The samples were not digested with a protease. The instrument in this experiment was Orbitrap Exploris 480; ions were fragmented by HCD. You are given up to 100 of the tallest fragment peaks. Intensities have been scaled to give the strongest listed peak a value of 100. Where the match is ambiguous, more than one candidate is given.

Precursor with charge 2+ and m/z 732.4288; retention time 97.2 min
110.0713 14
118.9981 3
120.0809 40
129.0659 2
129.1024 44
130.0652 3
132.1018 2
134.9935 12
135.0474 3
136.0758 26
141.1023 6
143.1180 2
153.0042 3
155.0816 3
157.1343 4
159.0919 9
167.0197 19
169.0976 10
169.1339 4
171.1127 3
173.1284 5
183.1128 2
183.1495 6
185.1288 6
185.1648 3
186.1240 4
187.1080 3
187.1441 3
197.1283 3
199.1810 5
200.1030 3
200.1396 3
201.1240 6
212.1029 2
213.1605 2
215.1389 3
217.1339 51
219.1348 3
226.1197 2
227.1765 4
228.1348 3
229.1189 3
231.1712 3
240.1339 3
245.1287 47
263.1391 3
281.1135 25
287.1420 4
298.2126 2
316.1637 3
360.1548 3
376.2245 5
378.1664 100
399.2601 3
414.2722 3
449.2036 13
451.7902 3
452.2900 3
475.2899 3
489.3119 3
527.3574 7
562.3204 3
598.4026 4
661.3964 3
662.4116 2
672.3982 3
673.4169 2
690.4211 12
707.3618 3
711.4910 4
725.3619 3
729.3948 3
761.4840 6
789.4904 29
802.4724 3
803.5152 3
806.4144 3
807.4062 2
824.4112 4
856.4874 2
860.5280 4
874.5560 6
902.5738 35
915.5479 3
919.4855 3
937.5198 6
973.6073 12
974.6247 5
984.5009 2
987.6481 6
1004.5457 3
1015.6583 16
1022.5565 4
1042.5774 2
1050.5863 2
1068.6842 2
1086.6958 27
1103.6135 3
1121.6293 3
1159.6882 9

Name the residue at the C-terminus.
D, that is, aspartate.

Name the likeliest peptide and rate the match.
KSVVLYVILAPFD
P(correct): 0.99
Runners-up: none

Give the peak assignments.
120.0809 F immonium, 136.0758 Y immonium, 141.1023 AP-CO internal, 157.1343 LA-CO internal, 169.0976 AP internal, 185.1288 LA internal, 185.1648 VL-CO internal, 187.1080 SV internal, 199.1810 IL-CO internal, 213.1605 VL internal, 217.1339 PF-CO internal, 227.1765 IL internal, 245.1287 PF internal, 263.1391 YV internal, 281.1135 y2, 298.2126 ILA internal, 316.1637 APF internal, 360.1548 y3-H2O, 376.2245 VLY internal, 378.1664 y3, 399.2601 SVVL internal, 414.2722 b4, 449.2036 y4, 451.7902 b8^2+, 452.2900 b8^2+ iso1, 475.2899 VVLY internal, 489.3119 LYVI internal, 527.3574 b5, 690.4211 b6, 789.4904 b7, 902.5738 b8, 1015.6583 b9, 1050.5863 y9, 1068.6842 b10-H2O, 1086.6958 b10

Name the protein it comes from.
26S proteasome non-ATPase regulatory subunit 12 (PSMD12, O00232, Homo sapiens), residues 268 to 280.